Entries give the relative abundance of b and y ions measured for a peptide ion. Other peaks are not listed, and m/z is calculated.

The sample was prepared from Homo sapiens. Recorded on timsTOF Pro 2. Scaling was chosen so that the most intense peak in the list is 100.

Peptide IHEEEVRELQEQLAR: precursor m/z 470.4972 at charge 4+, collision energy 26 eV
246.156 20.9 (y2)
251.150 27.2 (b2)
359.240 100.0 (y3)
380.193 20.0 (b3)
447.227 36.7 (b7++)
487.299 33.1 (y4)
509.235 15.2 (b4)
511.749 14.9 (b8++)
568.291 58.8 (b9++)
616.341 17.6 (y5)
621.352 14.0 (y10++)
632.320 29.9 (b10++)
638.278 14.0 (b5)
696.841 61.5 (b11++)
737.346 14.0 (b6)
760.871 17.9 (b12++)
814.916 24.2 (y13++)
893.448 3.6 (b7)
1022.490 3.6 (b8)
1135.574 22.1 (b9)
1392.675 7.2 (b11)

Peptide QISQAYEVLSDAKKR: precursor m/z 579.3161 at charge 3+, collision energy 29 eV
303.214 45.8 (y2)
458.782 29.7 (y8++)
502.346 23.2 (y4)
523.304 58.1 (y9++)
528.278 21.9 (b5)
604.835 51.6 (y10++)
617.373 14.2 (y5)
640.354 63.2 (y11++)
704.383 25.8 (y12++)
704.405 44.5 (y6)
747.899 100.0 (y13++)
804.441 27.7 (y14++)
817.489 72.3 (y7)
820.384 36.1 (b7)
916.557 34.8 (y8)
919.452 7.7 (b8)
1045.600 14.2 (y9)
1208.663 28.4 (y10)
1279.700 13.5 (y11)

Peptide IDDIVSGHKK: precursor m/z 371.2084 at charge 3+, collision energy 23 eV
229.118 36.0 (b2)
275.208 50.8 (y2)
344.145 32.3 (b3)
412.267 30.2 (y3)
469.288 29.1 (y4)
499.767 47.1 (y9++)
556.298 22.2 (b5)
556.320 85.2 (y5)
643.330 12.2 (b6)
655.389 100.0 (y6)
768.473 37.6 (y7)
883.500 24.9 (y8)

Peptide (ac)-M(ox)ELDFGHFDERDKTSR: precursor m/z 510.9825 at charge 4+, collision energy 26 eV
319.096 68.7 (b2)
381.714 74.6 (y6++)
446.236 88.8 (y7++)
491.294 55.2 (y4)
503.749 67.2 (y8++)
577.283 98.5 (y9++)
606.321 9.0 (y5)
645.813 100.0 (y10++)
674.324 67.9 (y11++)
747.858 73.1 (y12++)
762.422 52.2 (y6)
805.371 41.0 (y13++)
861.913 7.5 (y14++)
891.464 19.4 (y7)

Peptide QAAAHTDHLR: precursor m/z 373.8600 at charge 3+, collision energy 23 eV
389.701 67.9 (y6++)
425.220 29.8 (y7++)
425.262 48.9 (y3)
460.738 35.9 (y8++)
496.257 43.5 (y9++)
540.289 17.6 (y4)
641.337 100.0 (y5)
778.395 58.0 (y6)
849.433 16.0 (y7)

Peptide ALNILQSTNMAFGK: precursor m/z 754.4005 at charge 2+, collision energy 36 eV
299.171 55.0 (b3)
351.203 62.0 (y3)
412.255 15.0 (b4)
422.240 66.0 (y4)
525.340 100.0 (b5)
553.280 63.0 (y5)
653.398 41.0 (b6)
667.323 10.0 (y6)
740.430 60.0 (b7)
768.371 64.0 (y7)
855.403 96.0 (y8)
983.461 92.0 (y9)
1096.546 27.0 (y10)
1157.598 41.0 (b11)
1209.630 44.0 (y11)

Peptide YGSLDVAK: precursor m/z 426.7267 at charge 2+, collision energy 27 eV
308.124 26.2 (b3)
317.218 8.7 (y3)
432.245 50.0 (y4)
536.235 6.7 (b5)
545.329 31.7 (y5)
632.361 64.6 (y6)
635.304 11.0 (b6)
689.383 100.0 (y7)

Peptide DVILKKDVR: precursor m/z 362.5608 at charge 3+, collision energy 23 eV
215.103 16.4 (b2)
274.187 99.3 (y2)
323.206 35.6 (y5++)
379.748 37.7 (y6++)
389.214 29.9 (y3)
436.290 57.7 (y7++)
441.271 28.8 (b4)
485.824 23.8 (y8++)
517.309 91.5 (y4)
569.366 19.6 (b5)
645.404 100.0 (y5)
697.461 14.9 (b6)
758.488 30.6 (y6)
871.572 17.8 (y7)

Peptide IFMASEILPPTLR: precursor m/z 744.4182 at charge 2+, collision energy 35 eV
261.160 21.7 (b2)
392.200 42.3 (b3)
463.237 7.2 (b4)
486.303 15.5 (y4)
583.356 100.0 (y5)
679.312 18.2 (b6)
696.440 30.6 (y6)
792.396 7.2 (b7)
809.524 19.9 (y7)
905.480 21.0 (b8)
938.567 25.1 (y8)
1025.599 7.6 (y9)
1096.636 3.8 (y10)
1227.677 4.1 (y11)

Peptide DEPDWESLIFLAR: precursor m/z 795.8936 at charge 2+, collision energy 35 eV
245.077 40.7 (b2)
246.156 38.1 (y2)
359.240 62.7 (y3)
457.157 32.2 (b4)
506.309 68.7 (y4)
619.393 100.0 (y5)
643.236 24.6 (b5)
732.477 44.1 (y6)
772.278 72.0 (b6)
819.509 74.6 (y7)
948.551 47.5 (y8)
972.395 84.8 (b8)
1085.479 21.2 (b9)
1134.631 41.5 (y9)
1249.658 20.3 (y10)
1346.710 8.5 (y11)

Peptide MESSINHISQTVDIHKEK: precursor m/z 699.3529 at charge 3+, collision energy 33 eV
385.214 90.0 (y6++)
541.309 100.0 (y4)
769.420 73.3 (y6)
774.910 78.3 (y13++)
868.489 35.0 (y7)
912.424 88.3 (b8)
918.484 68.3 (y16++)
983.005 85.0 (y17++)
1097.595 16.7 (y9)
1184.627 71.7 (y10)